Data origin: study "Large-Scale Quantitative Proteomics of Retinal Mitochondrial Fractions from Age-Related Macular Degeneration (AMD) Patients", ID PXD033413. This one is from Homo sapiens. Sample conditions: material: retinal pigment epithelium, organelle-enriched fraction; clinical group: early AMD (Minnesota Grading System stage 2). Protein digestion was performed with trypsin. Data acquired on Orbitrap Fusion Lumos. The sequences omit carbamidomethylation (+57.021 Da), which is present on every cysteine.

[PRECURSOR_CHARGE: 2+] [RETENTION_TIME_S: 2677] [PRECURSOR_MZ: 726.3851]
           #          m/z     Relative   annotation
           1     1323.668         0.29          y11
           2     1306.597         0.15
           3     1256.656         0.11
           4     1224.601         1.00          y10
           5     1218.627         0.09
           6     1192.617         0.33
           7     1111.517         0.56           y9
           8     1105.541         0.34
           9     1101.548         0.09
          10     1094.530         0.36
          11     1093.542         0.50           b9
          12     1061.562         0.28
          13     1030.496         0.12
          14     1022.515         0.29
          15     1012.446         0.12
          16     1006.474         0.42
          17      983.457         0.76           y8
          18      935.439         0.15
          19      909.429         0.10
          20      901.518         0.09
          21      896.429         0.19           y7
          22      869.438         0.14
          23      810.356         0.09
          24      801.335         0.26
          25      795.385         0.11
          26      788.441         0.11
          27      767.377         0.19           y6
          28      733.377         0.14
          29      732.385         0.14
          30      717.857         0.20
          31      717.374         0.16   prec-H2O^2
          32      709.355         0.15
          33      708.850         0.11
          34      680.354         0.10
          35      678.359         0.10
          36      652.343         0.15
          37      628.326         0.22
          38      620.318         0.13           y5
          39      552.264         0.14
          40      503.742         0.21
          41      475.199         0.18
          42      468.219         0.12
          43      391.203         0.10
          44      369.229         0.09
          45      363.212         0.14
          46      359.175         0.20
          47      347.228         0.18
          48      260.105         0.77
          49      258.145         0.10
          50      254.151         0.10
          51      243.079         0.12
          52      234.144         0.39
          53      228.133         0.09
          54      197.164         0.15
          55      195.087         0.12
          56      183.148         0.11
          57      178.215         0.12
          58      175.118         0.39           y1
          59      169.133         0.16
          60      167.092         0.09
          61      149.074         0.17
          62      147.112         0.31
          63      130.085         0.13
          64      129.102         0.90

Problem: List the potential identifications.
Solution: KVLQSEFCTAIR
Chance of being right: 0.99
Probably co-isolated: PVGHCLEAAAVLSK, 2+, precursor 726.39. Ions: 147.112 [y1], 234.144 [y2], 254.151 [b3], 347.228 [y3], 935.439 [b9], 1006.474 [b10], 1061.562 [y10], 1105.541 [b11], 1218.627 [b12]